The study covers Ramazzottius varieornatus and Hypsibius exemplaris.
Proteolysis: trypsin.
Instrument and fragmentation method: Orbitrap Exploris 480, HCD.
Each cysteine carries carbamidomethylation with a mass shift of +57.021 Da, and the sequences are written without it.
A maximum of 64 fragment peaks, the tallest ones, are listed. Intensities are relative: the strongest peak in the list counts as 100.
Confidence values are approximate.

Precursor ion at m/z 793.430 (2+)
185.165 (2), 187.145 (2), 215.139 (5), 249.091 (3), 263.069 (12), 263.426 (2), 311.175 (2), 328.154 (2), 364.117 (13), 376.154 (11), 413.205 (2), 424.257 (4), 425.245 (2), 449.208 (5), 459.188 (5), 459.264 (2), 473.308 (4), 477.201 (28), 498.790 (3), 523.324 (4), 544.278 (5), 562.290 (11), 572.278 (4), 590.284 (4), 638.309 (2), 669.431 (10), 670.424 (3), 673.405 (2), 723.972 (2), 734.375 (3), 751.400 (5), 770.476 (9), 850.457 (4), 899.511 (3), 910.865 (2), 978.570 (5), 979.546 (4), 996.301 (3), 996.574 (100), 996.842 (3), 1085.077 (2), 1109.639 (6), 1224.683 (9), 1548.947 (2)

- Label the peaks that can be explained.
  473.308 y4, 669.431 y6, 770.476 y7, 899.511 y8, 996.574 y9, 498.790 y9(2+), 1224.683 y11, 215.139 b2, 477.201 b4, 590.284 b5, 979.546 y9-NH3, 413.205 b4-CH4SO, 459.188 b4-H2O, 572.278 b5-H2O, 187.145 a2, 449.208 a4, 562.290 a5, 249.091 internal-TM[Oxidation], 263.069 internal-M[Oxidation]D, 364.117 internal-TM[Oxidation]D, 376.154 internal-M[Oxidation]DL, 424.257 internal-PVNL, 523.324 internal-PVNLV

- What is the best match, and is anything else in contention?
  LTM[Oxidation]DLPETPVNLVK
Certainty: 99%

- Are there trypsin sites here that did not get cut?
  There are none.

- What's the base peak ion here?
  m/z 996.574 represents y9, namely the last 9 residues (PETPVNLVK), charge 1+.